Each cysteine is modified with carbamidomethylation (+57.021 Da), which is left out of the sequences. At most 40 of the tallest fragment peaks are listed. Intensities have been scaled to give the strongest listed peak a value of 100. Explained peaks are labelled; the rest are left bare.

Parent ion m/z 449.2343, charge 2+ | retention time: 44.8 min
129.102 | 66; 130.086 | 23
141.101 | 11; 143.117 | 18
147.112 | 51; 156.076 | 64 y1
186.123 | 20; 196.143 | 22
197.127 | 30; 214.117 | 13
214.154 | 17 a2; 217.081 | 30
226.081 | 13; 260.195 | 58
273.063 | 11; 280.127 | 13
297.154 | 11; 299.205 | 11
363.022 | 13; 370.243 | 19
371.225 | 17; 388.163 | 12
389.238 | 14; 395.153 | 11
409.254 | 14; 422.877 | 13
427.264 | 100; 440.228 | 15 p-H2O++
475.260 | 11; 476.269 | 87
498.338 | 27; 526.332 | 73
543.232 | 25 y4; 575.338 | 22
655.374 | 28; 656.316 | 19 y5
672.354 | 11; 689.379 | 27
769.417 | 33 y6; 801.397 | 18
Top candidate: QLLNCLH
Conf.: firm
Not ruled out: -
Modifications: only the fixed ones | Monoisotopic mass: 896.4538 Da | Intensity explained: 16% | Peptide ends: one end was not made by the enzyme

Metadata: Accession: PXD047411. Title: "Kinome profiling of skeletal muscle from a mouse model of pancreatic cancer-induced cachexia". Sampled organism(s): Mus musculus. The sample: strain: C57BL/6J; material: quadriceps muscle; extract: multiplexed kinase inhibitor bead enrichment. The peptides come from proteins digested with trypsin. For these measurements the instrument was Q Exactive HF and fragmentation was done by HCD.